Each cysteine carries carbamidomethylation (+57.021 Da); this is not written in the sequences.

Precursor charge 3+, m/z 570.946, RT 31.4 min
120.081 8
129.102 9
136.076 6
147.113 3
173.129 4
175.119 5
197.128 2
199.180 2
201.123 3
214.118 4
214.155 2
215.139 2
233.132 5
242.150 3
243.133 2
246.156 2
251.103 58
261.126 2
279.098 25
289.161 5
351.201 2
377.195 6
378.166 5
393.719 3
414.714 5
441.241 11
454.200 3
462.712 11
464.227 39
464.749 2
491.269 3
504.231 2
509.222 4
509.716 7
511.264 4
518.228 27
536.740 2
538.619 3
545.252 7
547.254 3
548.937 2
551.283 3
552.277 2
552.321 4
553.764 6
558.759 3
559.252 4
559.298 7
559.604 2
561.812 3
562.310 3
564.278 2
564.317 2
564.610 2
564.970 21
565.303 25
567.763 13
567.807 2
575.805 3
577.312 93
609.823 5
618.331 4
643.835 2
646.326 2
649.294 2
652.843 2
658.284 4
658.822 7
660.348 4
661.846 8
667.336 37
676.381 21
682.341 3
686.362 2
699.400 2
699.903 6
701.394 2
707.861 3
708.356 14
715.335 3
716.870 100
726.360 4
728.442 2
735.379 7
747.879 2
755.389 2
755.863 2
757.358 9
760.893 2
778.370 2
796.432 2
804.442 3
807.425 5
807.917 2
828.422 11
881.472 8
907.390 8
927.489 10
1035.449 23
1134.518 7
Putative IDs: {"DYVDRSGNQVLSMAR": 0.99}
Mods: none | Precursor neutral mass: 1709.816 Da | Stretches of unproven order: D1-Y2, S6-N8
Peak annotations: 175.119 is y1; 246.156 is y2; 377.195 is y3; 464.227 is y4; 577.312 is y5; 289.161 is y5++; 676.381 is y6; 804.442 is y7; 609.823 is y11++; 667.336 is y12++; 716.870 is y13++; 279.098 is b2; 378.166 is b3; 649.294 is b5; 907.390 is b8; 454.200 is b8++; 1035.449 is b9; 518.228 is b9++; 1134.518 is b10; 567.763 is b10++; 559.298 is y5-H2O; 393.719 is y7-H2O++; 707.861 is y13-H2O++; 708.356 is y13-NH3++; 509.222 is b9-H2O++; 509.716 is b9-NH3++; 558.759 is b10-H2O++; 559.252 is b10-NH3++; 251.103 is a2; 173.129 is int LS-CO; 201.123 is int LS; 136.076 is imm. Y

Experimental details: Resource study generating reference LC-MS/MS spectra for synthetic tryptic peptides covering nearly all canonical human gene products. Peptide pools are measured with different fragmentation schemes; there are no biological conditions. The sample: run type: standard. Fragmentation = HCD. No biological sample was used; the peptides were synthesised.